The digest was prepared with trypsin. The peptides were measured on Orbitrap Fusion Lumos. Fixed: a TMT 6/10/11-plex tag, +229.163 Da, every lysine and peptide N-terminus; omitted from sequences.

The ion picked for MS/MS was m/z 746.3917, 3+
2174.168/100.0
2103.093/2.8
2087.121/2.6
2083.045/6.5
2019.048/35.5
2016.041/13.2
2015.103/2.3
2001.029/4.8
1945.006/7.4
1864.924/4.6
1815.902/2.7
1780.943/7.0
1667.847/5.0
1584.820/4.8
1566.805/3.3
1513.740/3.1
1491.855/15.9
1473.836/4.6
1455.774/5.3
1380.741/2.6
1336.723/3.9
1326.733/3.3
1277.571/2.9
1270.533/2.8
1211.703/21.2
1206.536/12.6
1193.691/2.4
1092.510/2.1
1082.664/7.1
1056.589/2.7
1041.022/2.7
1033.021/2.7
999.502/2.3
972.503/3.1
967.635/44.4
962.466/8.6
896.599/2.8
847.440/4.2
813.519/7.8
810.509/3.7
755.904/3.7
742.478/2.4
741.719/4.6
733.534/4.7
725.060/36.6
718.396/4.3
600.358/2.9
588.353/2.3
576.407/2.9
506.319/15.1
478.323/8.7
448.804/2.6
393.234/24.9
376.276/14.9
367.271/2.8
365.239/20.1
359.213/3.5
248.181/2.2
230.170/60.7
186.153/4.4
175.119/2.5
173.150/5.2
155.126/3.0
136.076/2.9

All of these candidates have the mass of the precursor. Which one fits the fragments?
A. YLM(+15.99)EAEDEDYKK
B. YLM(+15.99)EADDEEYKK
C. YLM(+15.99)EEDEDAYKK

Answer: C

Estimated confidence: confident, 99%
Peak assignments: immonium Y 136.076, cleaved tag 230.170, a1 365.239, y2^2 367.271, y1 376.276, b1 393.234, y3^2 448.804, a2 478.323, b2 506.319, b4-CH4SO 718.396, p-CH4SO^3 725.060, y2 733.534, b5-CH4SO 847.440, y3 896.599, b6-CH4SO 962.466, y4 967.635, y5 1082.664, y6-H2O 1193.691, b8-CH4SO 1206.536, y6 1211.703, b8 1270.533, b9-CH4SO 1277.571, y7 1326.733, y8 1455.774, y9-H2O 1566.805, y9 1584.820, y10-CH4SO 1667.847, y11-CH4SO 1780.943